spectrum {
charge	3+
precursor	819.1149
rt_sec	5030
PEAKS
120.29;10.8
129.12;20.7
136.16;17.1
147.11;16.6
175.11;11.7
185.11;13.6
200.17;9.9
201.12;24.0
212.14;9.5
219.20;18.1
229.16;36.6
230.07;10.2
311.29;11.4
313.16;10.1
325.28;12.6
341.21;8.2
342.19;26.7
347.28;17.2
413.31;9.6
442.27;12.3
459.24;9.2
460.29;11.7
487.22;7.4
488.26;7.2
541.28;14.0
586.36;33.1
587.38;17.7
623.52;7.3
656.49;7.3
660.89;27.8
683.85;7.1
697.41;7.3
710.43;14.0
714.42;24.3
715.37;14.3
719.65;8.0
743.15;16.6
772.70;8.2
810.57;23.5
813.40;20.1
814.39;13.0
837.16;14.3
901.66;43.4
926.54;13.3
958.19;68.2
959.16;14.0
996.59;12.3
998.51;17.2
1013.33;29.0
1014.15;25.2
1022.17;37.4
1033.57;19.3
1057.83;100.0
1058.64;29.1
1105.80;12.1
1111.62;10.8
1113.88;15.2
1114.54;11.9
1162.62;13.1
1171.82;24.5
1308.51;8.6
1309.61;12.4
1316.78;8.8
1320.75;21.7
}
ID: LDIAQLEENLKEKNDEILSLK (prob. 0.99)
Chemical formula: C107H183N27O38
Monoisotopic mass: 2454.3217 Da
Error: +0.5 ppm
Explained intensity: 47%
Source protein: Hyaluronan mediated motility receptor (HMMR, O75330)
Position in protein: 252-272
Organism: Homo sapiens
Observed mass: 2454.323 Da
What each peak is:
mz,ion
129.12,y1-H2O
147.11,y1
201.12,a2
229.16,b2
342.19,b3
347.28,y3
413.31,b4
442.27,y4-H2O
460.29,y4
541.28,b5
772.70,y13++
813.40,precursor-H2O+++
837.16,y14++
901.66,y15++
958.19,y16++
998.51,b17++ or a9
1022.17,y17++
1057.83,y18++
1114.54,y19++
1171.82,y20++
1316.78,y11

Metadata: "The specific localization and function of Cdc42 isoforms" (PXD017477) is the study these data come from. The sample material stems from Homo sapiens. Conditions of this sample: strain: HEK; material: cell lysate; extract: GFP-Trap immunoprecipitation, on-bead trypsin/LysC digest; time: 2 days after transfection. Proteolytic enzyme: trypsin. The instrument was Orbitrap Fusion, and the fragmentation method was HCD. Fragments were measured at unit resolution, so match them within 0.5 m/z.